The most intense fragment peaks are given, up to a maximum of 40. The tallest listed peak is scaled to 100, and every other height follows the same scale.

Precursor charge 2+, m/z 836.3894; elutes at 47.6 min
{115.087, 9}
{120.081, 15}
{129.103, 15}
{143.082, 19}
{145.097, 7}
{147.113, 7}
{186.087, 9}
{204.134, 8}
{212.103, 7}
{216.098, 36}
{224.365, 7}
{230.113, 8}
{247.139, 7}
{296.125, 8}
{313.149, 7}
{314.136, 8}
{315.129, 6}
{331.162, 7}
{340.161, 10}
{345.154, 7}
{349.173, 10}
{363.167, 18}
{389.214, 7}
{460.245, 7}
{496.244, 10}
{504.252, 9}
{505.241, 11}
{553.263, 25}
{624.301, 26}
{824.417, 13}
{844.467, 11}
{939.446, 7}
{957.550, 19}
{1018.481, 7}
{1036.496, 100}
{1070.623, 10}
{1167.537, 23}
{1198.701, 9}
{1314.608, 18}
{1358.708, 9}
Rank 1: AASQFMPDTVAGFSDK, probability 99%
Elemental formula: C73H110N18O25S
Theoretical neutral mass: 1670.7610 Da
Precursor mass error: +1.9 ppm
Explained intensity: 76%
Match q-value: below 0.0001
Measured neutral mass: 1670.764 Da
Order not shown by the fragments: T9-V10, S14-D15
Annotated peaks:
115.087 → a2+
120.081 → imm. F
129.103 → y1-H2O+
143.082 → b2+
147.113 → y1+
212.103 → b3-H2O+
216.098 → internal-SQ
230.113 → b3+
296.125 → internal-PDT-H2O
314.136 → internal-PDT
331.162 → y3-H2O+
340.161 → b4-H2O+
345.154 → internal-SQF-H2O
349.173 → y3+
363.167 → internal-SQF
496.244 → y4+
505.241 → b5+
553.263 → y5+
624.301 → y6+
824.417 → y8+
939.446 → y9+
1018.481 → y10-H2O+
1036.496 → y10+
1167.537 → y11+
1314.608 → y12+

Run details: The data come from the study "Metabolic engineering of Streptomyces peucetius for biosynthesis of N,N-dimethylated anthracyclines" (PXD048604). Species of origin: Streptomyces peucetius subsp. caesius. The protease here was trypsin. The instrument in this experiment was Q Exactive HF; ions were fragmented by HCD.